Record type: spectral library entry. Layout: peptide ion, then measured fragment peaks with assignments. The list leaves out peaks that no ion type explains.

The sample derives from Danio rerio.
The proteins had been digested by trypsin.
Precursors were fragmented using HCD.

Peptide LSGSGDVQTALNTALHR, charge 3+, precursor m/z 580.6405
173.129  66 <a2>
175.120  62 <y1>
201.124  52 <b2>
240.135  37 <b3-H2O>
258.145  95 <b3>
312.178  28 <y2>
425.264  23 <y3>
597.349  30 <y5>
711.392  82 <y6>
824.476  69 <y7>
895.513  70 <y8>
996.562  100 <y9>
1107.597  23 <y10-NH3>
1124.623  75 <y10>
Certainty: firm, 99%

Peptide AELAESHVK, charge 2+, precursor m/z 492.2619
110.072  12 <imm(H)>
129.103  7 <y1-H2O>
130.087  6 <y1-NH3>
147.113  11 <y1>
157.134  12 <internal LA-CO>
173.092  100 <a2>
185.129  7 <internal LA>
197.104  2 <internal SH-CO>
201.087  98 <b2>
209.141  2 <internal HV-CO>
215.139  9 <internal EL-CO>
225.099  8 <internal SH>
237.135  5 <internal HV>
243.134  2 <internal EL>
246.182  7 <y2>
286.177  2 <a3>
296.162  2 <b3-H2O>
314.172  17 <b3>
324.167  7 <internal SHV>
335.682  5 <y6++>
336.131  4 <internal ESH-H2O>
354.141  8 <internal ESH>
383.241  11 <y3>
392.222  13 <y7++>
425.179  17 <internal AESH>
447.739  8 <y8-H2O++>
453.211  6 <internal ESHV>
470.273  26 <y4>
581.307  6 <y5-H2O>
599.316  35 <y5>
652.343  4 <y6-H2O>
670.353  95 <y6>
765.428  2 <y7-H2O>
783.438  62 <y7>
894.472  7 <y8-H2O>
912.482  4 <y8>
Certainty: firm, 99%

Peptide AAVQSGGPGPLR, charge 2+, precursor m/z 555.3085
143.082  18 <b2>
143.118  5 <internal AV-CO>
171.113  3 <internal AV>
175.120  11 <y1>
198.088  2 <internal QS-H2O>
200.140  1 <internal VQ-CO>
216.099  4 <internal QS>
228.135  18 <internal VQ>
242.151  12 <b3>
269.125  2 <internal GGPG>
298.680  2 <y6++>
299.172  2 <internal AVQ>
315.168  3 <internal VQS>
368.229  2 <y3-NH3>
370.208  2 <b4>
385.257  5 <y3>
425.731  23 <y9-H2O++>
434.736  3 <y9++>
442.278  4 <y4>
475.265  2 <y10-H2O++>
475.760  2 <y10-NH3++>
522.305  3 <y5-NH3>
539.332  19 <y5>
579.328  2 <y6-NH3>
596.353  12 <y6>
653.375  42 <y7>
722.399  3 <y8-H2O>
723.382  2 <y8-NH3>
740.407  100 <y8>
850.458  7 <y9-H2O>
851.441  20 <y9-NH3>
868.466  60 <y9>
967.534  11 <y10>
Certainty: firm, 99%